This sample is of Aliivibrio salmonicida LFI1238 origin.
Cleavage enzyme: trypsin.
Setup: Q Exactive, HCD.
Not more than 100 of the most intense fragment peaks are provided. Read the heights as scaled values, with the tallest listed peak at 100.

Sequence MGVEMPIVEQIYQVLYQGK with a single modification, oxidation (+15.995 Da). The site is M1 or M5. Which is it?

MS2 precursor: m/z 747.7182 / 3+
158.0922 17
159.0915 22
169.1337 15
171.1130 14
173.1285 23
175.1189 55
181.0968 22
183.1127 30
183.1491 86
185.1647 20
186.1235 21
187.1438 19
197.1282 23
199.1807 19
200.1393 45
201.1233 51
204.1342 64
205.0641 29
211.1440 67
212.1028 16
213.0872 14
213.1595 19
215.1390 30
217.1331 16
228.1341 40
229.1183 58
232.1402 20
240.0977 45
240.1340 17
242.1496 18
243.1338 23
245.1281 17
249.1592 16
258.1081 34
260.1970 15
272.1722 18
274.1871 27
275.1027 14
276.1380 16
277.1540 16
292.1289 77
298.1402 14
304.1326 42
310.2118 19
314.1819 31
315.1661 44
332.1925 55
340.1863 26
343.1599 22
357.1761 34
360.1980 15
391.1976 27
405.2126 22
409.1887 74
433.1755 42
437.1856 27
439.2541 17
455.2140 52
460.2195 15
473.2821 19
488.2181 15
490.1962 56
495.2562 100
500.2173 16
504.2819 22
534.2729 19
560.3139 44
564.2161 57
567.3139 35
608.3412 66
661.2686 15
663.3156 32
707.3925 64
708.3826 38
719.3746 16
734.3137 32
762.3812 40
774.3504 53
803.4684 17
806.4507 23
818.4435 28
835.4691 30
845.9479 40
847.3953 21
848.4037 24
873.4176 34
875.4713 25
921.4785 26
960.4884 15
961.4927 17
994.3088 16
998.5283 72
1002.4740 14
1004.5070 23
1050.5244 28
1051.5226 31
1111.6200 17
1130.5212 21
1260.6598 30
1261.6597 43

site: M1 | peptide: M[Oxidation]GVEMPIVEQIYQVLYQGK. ion(s): b2 at 205.0641, b3 at 304.1326 and b4 at 433.1755 | fits: M1 | does not fit: M5.

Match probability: 0.99
Explained peaks:
495.2562  y4
998.5283  y8
608.3412  y5
204.1342  y2
564.2161  b5
332.1925  y3
774.3504  b7
315.1661  y3-NH3
433.1755  b4
304.1326  b3
567.3139  internal PIVEQ
357.1761  internal VEQ
873.4176  b8
314.1819  y3-H2O
835.4691  y7
205.0641  b2
818.4435  y7-NH3
391.1976  internal YQV
504.2819  internal IYQV
405.2126  internal QIY
1130.5212  b10
186.1235  y2-H2O
310.2118  internal PIV
439.2541  internal PIVE
1111.6200  y9
240.1340  b3-CH4SO
276.1380  a3
500.2173  b5-CH4SO
661.2686  b6